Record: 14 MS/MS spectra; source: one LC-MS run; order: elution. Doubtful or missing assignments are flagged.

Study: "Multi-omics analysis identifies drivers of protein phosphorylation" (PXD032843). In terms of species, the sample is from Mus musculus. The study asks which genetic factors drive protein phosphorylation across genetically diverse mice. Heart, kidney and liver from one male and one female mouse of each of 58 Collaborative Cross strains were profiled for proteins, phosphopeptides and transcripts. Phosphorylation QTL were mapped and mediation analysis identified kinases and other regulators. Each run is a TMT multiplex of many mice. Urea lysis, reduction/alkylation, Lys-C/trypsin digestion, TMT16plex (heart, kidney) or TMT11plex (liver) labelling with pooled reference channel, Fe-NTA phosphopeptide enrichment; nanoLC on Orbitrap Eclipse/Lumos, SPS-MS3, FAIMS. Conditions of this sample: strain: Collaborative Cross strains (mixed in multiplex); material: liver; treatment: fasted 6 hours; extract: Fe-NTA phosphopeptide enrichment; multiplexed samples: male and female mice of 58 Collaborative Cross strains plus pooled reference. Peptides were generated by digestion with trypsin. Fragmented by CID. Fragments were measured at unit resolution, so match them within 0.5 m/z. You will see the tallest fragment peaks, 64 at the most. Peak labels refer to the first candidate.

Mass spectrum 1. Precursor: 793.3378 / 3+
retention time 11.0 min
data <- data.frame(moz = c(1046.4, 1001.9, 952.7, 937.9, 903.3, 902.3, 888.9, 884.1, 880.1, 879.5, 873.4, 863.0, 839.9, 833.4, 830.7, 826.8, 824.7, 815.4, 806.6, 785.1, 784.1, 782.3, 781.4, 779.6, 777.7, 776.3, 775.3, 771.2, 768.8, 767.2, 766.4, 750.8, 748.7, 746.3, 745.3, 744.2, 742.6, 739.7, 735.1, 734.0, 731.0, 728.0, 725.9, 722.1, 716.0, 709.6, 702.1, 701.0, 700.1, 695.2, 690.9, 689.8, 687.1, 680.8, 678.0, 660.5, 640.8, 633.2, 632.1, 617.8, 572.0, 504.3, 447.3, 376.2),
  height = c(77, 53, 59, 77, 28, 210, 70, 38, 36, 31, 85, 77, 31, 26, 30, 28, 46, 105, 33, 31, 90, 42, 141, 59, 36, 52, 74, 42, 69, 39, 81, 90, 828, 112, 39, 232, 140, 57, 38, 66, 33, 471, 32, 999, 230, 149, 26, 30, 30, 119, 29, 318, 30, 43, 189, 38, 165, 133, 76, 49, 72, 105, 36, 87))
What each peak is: 689.8 -> y9++, 902.3 -> b8-H3PO4, 640.8 -> y9-H3PO4++, 709.6 -> b12-H3PO4++, 633.2 -> y3, 746.3 -> b6, 815.4 -> b7-H2O, 504.3 -> y2, 376.2 -> y1, 873.4 -> b14++, 937.9 -> b15++, 1046.4 -> y7-H3PO4, 1001.9 -> b16++, 617.8 -> b10++, 839.9 -> y13-H3PO4++, 903.3 -> b8-H3PO4 isotope, 833.4 -> b7
First choice: (+229.16)-SPTSGSSS(+79.97)PHNS(+79.97)DDEQK(+229.16)
Probability correct: 0.80
Close rivals: (+229.16)-S(+79.97)PTSGSSSPHNS(+79.97)DDEQK(+229.16) (prob. 0.10)

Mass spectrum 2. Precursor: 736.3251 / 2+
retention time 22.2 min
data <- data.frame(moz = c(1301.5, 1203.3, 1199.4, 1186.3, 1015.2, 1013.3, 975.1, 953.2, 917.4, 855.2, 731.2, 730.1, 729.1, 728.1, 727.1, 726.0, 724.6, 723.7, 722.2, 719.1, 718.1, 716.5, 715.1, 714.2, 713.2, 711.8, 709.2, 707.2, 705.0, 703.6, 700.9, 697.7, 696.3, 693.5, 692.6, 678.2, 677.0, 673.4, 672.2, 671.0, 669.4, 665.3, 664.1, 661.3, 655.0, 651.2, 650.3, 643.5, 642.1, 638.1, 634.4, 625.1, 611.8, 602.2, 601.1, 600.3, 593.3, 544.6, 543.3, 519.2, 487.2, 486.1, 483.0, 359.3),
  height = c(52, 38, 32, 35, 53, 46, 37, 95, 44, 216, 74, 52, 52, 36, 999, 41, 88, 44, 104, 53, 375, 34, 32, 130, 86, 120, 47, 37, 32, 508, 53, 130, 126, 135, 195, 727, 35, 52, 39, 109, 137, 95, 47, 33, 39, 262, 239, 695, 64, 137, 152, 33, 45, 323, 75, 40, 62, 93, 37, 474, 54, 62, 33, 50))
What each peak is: 727.1 -> p-H2O++, 643.5 -> b4-H3PO4, 519.2 -> y4, 855.2 -> b6-H3PO4, 634.4 -> y5, 714.2 -> y6-NH3, 953.2 -> b6, 713.2 -> a4 or y6-H2O, 731.2 -> y6, 359.3 -> b1, 1013.3 -> b8-H3PO4, 1199.4 -> b9-H3PO4, 715.1 -> y6-NH3 isotope
First choice: (+229.16)-ESQS(+79.97)PDSAWR
Probability correct: 0.80
Close rivals: (+229.16)-ES(+79.97)QSPDSAWR (prob. 0.15)

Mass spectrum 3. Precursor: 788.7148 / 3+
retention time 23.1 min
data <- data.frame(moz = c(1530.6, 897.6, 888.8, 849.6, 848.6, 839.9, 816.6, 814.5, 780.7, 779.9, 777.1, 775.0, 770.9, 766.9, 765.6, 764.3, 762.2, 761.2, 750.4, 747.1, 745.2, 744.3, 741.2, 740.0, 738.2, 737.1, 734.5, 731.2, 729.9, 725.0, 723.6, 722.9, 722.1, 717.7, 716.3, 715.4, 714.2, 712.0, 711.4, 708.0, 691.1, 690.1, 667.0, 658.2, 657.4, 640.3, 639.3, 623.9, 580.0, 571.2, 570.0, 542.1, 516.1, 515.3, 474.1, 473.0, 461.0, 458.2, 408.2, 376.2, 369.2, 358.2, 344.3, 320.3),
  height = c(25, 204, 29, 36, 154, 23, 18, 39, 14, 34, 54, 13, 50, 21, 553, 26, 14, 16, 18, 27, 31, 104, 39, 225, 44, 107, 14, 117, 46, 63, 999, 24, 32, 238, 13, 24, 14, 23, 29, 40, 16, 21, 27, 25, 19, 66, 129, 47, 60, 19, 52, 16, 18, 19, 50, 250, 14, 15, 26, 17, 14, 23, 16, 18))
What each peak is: 765.6 -> b12-H3PO4++, 473.0 -> y2, 897.6 -> b14-H3PO4++, 639.3 -> y4-H3PO4, 731.2 -> b11++, 737.1 -> y4, 580.0 -> b8++, 474.1 -> y2 isotope, 738.2 -> y4 isotope, 711.4 -> y10++, 667.0 -> b10++, 715.4 -> b4, 716.3 -> b4 isotope
First choice: (+229.16)-RETVVESQSSQS(+79.97)PS(+79.97)PK(+229.16)
Probability correct: 0.65
Close rivals: (+229.16)-RETVVESQSS(+79.97)QSPS(+79.97)PK(+229.16) (prob. 0.20); (+229.16)-RETVVESQS(+79.97)SQSPS(+79.97)PK(+229.16) (prob. 0.10)

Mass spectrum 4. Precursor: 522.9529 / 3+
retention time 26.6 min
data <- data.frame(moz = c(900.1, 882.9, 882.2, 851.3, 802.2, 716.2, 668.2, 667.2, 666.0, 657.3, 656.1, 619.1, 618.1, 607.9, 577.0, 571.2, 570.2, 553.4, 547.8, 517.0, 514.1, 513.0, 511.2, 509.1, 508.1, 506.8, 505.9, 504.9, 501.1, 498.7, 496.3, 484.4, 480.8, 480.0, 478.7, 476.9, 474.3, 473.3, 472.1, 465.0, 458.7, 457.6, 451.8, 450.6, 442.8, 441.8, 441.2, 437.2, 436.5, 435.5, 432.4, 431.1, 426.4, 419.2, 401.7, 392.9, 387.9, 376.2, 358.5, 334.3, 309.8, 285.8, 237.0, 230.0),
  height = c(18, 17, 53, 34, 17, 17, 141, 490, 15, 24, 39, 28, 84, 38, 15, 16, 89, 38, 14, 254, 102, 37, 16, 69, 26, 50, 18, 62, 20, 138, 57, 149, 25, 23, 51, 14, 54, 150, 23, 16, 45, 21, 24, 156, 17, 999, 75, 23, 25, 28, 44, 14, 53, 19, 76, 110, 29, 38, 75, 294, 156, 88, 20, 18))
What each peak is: 441.8 -> b5-H2O++, 667.2 -> y4, 334.3 -> y4++, 517.0 -> p-H2O+++, 309.8 -> b3-H3PO4++, 450.6 -> b5++ or b6-H3PO4++, 473.3 -> y2, 668.2 -> y4 isotope, 498.7 -> b7-H3PO4++, 570.2 -> y3, 285.8 -> y3++, 618.1 -> b3-H3PO4, 401.7 -> b5-H3PO4++, 474.3 -> y2 isotope, 426.4 -> y6++, 376.2 -> y1, 851.3 -> y6, 619.1 -> b3-H3PO4 isotope, 802.2 -> b5-H3PO4, 571.2 -> y3 isotope
First choice: (+229.16)-RYS(+79.97)PSPPPK(+229.16)
Probability correct: 0.90

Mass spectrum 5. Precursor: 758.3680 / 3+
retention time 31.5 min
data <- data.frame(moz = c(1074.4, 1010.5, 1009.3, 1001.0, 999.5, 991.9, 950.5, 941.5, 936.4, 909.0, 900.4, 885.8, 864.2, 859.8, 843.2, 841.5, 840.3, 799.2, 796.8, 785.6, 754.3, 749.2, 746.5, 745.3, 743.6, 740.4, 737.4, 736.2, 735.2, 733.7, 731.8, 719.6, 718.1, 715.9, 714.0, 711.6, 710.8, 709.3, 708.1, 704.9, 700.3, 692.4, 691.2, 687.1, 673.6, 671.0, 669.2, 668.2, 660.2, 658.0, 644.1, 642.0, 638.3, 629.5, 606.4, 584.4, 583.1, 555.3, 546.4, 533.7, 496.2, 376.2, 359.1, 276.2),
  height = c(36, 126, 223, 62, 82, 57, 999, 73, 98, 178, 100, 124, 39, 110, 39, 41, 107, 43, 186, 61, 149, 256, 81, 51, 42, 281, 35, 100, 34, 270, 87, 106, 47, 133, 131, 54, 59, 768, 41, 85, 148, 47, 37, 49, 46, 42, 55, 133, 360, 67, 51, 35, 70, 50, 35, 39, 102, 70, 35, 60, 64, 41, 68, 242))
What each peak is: 950.5 -> b16-H3PO4++, 749.2 -> y6-NH3, 276.2 -> y2, 796.8 -> y15-H3PO4++, 909.0 -> y17-H3PO4++, 754.3 -> b12++, 715.9 -> y13++, 885.8 -> b15-H3PO4++, 840.3 -> y16-H3PO4++, 583.1 -> b3, 900.4 -> b6, 999.5 -> b16++, 555.3 -> a3, 638.3 -> y12-H3PO4++, 359.1 -> b1, 496.2 -> b2, 1001.0 -> b17-H3PO4++, 843.2 -> b5, 546.4 -> y10-H3PO4++
First choice: (+229.16)-EHSPYGPSPLGRPPS(+79.97)ETR
Probability correct: 0.60
Close rivals: (+229.16)-EHSPYGPS(+79.97)PLGRPPSETR (prob. 0.35)

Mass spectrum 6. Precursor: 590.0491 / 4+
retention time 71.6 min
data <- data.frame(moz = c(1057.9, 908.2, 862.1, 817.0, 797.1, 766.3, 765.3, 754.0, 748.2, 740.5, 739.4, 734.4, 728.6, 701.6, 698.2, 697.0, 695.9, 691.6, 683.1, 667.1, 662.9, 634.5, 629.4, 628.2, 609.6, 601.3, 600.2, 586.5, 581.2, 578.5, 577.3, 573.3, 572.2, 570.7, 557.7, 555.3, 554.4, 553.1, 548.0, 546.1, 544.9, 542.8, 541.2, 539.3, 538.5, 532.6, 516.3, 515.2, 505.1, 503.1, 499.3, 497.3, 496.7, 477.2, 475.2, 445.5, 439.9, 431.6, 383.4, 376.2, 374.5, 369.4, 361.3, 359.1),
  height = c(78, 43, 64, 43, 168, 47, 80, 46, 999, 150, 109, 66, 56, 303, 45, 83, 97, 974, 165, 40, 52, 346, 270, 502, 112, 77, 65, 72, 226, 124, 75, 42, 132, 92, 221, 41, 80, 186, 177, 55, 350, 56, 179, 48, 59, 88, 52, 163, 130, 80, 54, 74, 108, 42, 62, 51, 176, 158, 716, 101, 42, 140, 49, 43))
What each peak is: 748.2 -> b9-H2O++ or y10-H3PO4++, 691.6 -> y9-H3PO4++, 383.4 -> b5++, 628.2 -> b4, 544.9 -> y11-H3PO4+++, 629.4 -> b4 isotope, 553.1 -> y7-H3PO4++, 439.9 -> b6++, 797.1 -> y10++, 515.2 -> b3, 740.5 -> y9++, 505.1 -> b9+++, 578.5 -> b8++, 496.7 -> b7++, 765.3 -> b5, 503.1 -> y4-H3PO4, 601.3 -> y4, 516.3 -> b3 isotope, 766.3 -> b5 isotope, 359.1 -> b1
First choice: (+229.16)-EVGIHLNYK(+229.16)EDS(+79.97)C(+57.02)VR
Probability correct: 0.99

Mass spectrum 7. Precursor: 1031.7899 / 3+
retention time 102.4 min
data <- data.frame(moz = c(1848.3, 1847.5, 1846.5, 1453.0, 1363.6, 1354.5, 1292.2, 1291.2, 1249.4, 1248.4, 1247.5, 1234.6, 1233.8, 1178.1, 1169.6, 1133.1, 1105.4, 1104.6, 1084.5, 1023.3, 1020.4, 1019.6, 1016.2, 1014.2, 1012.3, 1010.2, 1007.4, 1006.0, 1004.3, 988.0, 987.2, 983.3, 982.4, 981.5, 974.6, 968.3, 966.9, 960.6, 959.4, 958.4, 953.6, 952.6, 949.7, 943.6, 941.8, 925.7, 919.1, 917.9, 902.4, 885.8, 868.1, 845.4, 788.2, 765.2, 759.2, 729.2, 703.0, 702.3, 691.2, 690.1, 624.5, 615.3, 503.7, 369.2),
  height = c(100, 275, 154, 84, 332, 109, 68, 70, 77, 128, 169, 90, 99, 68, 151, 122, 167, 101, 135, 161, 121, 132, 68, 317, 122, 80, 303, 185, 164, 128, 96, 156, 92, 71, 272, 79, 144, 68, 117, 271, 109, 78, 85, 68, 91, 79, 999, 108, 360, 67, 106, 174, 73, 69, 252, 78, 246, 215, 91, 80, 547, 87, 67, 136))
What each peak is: 624.5 -> y13++, 902.4 -> y18++, 1014.2 -> y20-H2O++ or y20-NH3++, 958.4 -> y19++, 759.2 -> y15++, 702.3 -> y14++, 845.4 -> y17++ or b14++, 1247.5 -> y13, 1023.3 -> y20++, 1846.5 -> b15, 369.2 -> y3, 1248.4 -> y13 isotope, 1354.5 -> b25-NH3++ or b25-H2O++, 868.1 -> b7-H2O, 1104.6 -> y21++, 1233.8 -> y23++, 729.2 -> a6, 788.2 -> b7-H3PO4, 1291.2 -> b10, 765.2 -> y7, 1292.2 -> b10 isotope, 1178.1 -> b9, 503.7 -> y10++
First choice: (+42.01)-MES(+79.97)GTEEYELNGDLRPGSPGSPDALPPR
Probability correct: 0.65
Close rivals: (+42.01)-MESGT(+79.97)EEYELNGDLRPGSPGSPDALPPR (prob. 0.25)

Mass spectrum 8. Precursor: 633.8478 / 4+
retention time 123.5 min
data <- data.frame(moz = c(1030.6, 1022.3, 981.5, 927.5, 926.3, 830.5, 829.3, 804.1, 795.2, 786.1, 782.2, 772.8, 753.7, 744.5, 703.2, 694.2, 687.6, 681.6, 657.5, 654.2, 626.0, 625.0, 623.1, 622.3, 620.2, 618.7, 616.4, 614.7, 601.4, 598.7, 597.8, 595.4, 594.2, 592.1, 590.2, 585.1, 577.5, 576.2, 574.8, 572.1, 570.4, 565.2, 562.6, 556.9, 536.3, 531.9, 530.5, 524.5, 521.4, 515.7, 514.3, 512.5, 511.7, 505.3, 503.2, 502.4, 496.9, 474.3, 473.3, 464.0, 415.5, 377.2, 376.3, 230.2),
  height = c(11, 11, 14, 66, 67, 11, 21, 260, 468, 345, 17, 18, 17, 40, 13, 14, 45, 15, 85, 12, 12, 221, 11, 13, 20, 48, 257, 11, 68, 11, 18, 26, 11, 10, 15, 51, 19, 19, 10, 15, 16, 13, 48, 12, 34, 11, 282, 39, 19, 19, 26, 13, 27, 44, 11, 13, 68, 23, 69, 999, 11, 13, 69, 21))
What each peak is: 464.0 -> y6++, 530.5 -> b3, 804.1 -> b13++, 376.3 -> y1, 473.3 -> y2, 601.4 -> b4, 618.7 -> b10-H3PO4++, 744.5 -> b12-H2O++, 514.3 -> y7++, 474.3 -> y2 isotope, 377.2 -> y1 isotope
First choice: (+229.16)-RGSADIIPLT(+79.97)ATTPPC(+57.02)VPK(+229.16)
Probability correct: 0.70
Close rivals: (+229.16)-RGSADIIPLTATT(+79.97)PPC(+57.02)VPK(+229.16) (prob. 0.10); (+229.16)-RGS(+79.97)ADIIPLTATTPPC(+57.02)VPK(+229.16) (prob. 0.10)

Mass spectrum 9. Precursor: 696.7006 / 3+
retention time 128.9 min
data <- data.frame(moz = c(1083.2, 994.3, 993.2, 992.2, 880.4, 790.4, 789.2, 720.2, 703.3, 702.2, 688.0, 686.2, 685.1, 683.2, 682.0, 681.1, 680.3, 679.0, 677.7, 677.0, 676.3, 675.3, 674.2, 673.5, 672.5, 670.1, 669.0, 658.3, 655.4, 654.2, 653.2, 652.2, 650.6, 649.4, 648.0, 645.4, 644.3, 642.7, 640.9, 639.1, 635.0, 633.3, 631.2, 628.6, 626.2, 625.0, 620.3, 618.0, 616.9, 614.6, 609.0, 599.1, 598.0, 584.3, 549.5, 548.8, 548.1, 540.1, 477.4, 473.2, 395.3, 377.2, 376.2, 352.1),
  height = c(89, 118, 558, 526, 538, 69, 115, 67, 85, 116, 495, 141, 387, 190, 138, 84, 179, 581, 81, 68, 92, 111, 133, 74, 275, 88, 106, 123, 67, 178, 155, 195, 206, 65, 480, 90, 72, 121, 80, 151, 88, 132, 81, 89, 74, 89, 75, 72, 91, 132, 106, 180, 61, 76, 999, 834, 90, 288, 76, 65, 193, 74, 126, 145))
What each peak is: 548.8 -> y8++, 685.1 -> b10-H2O++, 650.6 -> b9++, 395.3 -> y5++, 614.6 -> y9++, 633.3 -> a3, 376.2 -> y1, 477.4 -> y2
First choice: (+229.16)-SY(+79.97)TSLMPPLSPQTK(+229.16)
Probability correct: 0.55
Close rivals: (+229.16)-SYTS(+79.97)LMPPLSPQTK(+229.16) (prob. 0.15); (+229.16)-S(+79.97)YTSLMPPLSPQTK(+229.16) (prob. 0.10); (+229.16)-SYT(+79.97)SLMPPLSPQTK(+229.16) (prob. 0.10)

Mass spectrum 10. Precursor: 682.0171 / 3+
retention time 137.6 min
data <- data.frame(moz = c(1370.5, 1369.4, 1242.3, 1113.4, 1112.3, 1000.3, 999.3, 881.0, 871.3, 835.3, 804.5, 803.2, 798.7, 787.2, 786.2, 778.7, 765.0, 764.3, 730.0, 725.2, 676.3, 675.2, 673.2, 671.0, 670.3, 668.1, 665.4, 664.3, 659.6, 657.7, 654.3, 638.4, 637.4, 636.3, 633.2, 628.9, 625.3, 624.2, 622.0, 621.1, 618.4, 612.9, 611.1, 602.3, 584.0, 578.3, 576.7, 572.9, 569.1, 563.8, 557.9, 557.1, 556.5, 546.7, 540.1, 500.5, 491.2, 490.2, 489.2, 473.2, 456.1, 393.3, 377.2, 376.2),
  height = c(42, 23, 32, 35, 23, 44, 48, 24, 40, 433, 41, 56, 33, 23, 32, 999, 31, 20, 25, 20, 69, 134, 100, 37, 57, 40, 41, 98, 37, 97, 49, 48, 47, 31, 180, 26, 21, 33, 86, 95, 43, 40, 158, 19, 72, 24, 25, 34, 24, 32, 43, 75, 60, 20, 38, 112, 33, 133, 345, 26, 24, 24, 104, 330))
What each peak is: 778.7 -> b10++, 835.3 -> b11++, 489.2 -> y2, 376.2 -> y1, 675.2 -> y3, 490.2 -> y2 isotope, 500.5 -> b6++, 377.2 -> y1 isotope, 621.1 -> b8++, 676.3 -> y3 isotope, 999.3 -> b6, 871.3 -> b5, 636.3 -> b9-H3PO4++, 1112.3 -> b7, 1369.4 -> b9, 725.2 -> b4-H2O
First choice: (+229.16)-TNS(+79.97)MQQLEQWIK(+229.16)
Probability correct: 0.70
Close rivals: (+229.16)-T(+79.97)NSMQQLEQWIK(+229.16) (prob. 0.25)

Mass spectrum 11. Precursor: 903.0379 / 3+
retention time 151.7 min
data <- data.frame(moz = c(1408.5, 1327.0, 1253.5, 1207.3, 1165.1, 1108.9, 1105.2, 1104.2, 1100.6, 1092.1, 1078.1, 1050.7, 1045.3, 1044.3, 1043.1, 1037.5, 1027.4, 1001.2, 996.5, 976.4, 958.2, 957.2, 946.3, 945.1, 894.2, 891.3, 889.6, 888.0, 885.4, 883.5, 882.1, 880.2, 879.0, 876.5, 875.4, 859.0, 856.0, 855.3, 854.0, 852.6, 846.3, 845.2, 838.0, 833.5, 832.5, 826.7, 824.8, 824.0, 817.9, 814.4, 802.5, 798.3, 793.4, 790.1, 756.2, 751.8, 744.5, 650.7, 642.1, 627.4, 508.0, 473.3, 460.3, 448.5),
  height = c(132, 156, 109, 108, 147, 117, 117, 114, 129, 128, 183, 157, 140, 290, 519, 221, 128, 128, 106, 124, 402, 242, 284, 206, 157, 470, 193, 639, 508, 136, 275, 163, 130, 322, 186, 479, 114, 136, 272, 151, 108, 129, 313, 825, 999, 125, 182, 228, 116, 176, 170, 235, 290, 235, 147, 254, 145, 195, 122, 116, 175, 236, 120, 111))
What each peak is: 793.4 -> b11-H2O++, 751.8 -> b10++, 473.3 -> b6-H3PO4++, 798.3 -> b5-H3PO4, 802.5 -> b11++, 1165.1 -> b17-H2O++, 1100.6 -> b16++, 1001.2 -> b15-H3PO4++, 976.4 -> b14++
First choice: (+229.16)-SHS(+79.97)C(+57.02)DFPC(+57.02)SDTFSNFTFWR
Probability correct: 0.80
Close rivals: (+229.16)-S(+79.97)HSC(+57.02)DFPC(+57.02)SDTFSNFTFWR (prob. 0.20)

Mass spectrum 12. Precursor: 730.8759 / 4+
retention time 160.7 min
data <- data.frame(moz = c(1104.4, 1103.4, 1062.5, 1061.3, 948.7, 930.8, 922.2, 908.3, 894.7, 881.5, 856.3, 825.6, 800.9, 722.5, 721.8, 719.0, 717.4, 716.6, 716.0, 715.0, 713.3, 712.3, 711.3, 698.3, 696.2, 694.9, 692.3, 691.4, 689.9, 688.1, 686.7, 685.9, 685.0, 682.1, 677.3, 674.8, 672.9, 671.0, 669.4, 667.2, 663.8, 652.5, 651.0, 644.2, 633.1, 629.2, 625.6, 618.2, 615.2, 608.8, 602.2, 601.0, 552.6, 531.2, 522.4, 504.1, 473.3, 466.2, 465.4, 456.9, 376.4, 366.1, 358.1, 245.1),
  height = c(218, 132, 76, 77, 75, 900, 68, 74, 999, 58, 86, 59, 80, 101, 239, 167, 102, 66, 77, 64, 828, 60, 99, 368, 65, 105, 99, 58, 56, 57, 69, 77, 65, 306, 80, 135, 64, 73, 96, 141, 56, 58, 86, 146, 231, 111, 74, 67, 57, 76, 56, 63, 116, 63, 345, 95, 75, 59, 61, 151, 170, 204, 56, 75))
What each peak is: 930.8 -> y14++, 633.1 -> y3, 376.4 -> y1, 719.0 -> y11-H3PO4++, 629.2 -> b4, 504.1 -> y2, 1061.3 -> b8, 473.3 -> a3, 825.6 -> y12++, 881.5 -> y14-H3PO4++, 615.2 -> y3-H2O, 358.1 -> y1-H2O
First choice: (+229.16)-AAEQMSTLPIDAPS(+79.97)PLENLEQK(+229.16)
Probability correct: 0.60
Close rivals: (+229.16)-AAEQMS(+79.97)TLPIDAPSPLENLEQK(+229.16) (prob. 0.20); (+229.16)-AAEQMST(+79.97)LPIDAPSPLENLEQK(+229.16) (prob. 0.05)

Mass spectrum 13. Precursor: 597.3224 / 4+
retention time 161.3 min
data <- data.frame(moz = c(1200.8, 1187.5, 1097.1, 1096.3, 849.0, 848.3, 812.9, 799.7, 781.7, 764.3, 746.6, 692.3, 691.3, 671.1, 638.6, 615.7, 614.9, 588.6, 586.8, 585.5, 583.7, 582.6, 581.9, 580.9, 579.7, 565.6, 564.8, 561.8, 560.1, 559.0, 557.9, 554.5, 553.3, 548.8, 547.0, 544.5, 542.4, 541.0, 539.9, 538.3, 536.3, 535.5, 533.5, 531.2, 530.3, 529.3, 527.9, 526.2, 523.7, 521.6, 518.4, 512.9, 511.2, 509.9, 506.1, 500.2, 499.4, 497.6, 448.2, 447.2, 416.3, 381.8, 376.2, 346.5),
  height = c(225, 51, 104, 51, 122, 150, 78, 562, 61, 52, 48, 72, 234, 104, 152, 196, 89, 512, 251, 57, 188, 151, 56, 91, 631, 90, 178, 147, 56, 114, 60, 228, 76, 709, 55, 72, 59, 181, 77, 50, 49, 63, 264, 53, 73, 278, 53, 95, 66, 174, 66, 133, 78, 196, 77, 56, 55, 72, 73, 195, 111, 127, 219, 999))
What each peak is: 346.5 -> y4++, 799.7 -> b14-H3PO4++, 529.3 -> b3, 691.3 -> y4, 376.2 -> y1, 447.2 -> y2, 848.3 -> b14++, 381.8 -> y5++, 416.3 -> b2, 812.9 -> b13++, 448.2 -> y2 isotope, 530.3 -> b3 isotope, 692.3 -> y4 isotope
First choice: (+229.16)-ADLAPPS(+79.97)PQPPMLAPFAK(+229.16)
Probability correct: 0.90

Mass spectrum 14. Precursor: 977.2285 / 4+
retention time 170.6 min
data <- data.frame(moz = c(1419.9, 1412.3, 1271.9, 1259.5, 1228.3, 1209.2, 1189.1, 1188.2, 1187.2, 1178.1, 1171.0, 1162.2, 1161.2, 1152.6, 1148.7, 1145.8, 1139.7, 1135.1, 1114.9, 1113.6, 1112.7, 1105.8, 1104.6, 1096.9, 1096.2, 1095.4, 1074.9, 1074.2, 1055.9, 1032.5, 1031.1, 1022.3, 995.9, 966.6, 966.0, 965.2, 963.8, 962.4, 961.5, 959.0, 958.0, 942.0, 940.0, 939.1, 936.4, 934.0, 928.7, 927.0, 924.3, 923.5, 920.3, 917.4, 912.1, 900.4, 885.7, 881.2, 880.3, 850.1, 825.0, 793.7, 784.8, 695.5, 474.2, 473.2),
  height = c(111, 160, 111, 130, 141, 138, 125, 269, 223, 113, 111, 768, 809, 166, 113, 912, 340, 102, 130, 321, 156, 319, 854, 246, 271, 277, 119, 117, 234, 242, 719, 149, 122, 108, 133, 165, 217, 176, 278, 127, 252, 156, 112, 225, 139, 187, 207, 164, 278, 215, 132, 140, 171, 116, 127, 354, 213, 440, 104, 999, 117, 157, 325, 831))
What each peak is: 793.7 -> y12++, 1104.6 -> b18++, 473.2 -> y2, 1161.2 -> b19++, 1031.1 -> b17++, 850.1 -> y13++, 474.2 -> y2 isotope, 923.5 -> y14++, 695.5 -> y10++, 1074.2 -> y17++
First choice: (+229.16)-Y(+79.97)SSDPTGAVTEDNIDDAFLPVPEYVNQSVPK(+229.16)
Probability correct: 0.45
Close rivals: (+229.16)-YS(+79.97)SDPTGAVTEDNIDDAFLPVPEYVNQSVPK(+229.16) (prob. 0.15); (+229.16)-YSS(+79.97)DPTGAVTEDNIDDAFLPVPEYVNQSVPK(+229.16) (prob. 0.15); (+229.16)-YSSDPT(+79.97)GAVTEDNIDDAFLPVPEYVNQSVPK(+229.16) (prob. 0.05); something else (prob. 0.20)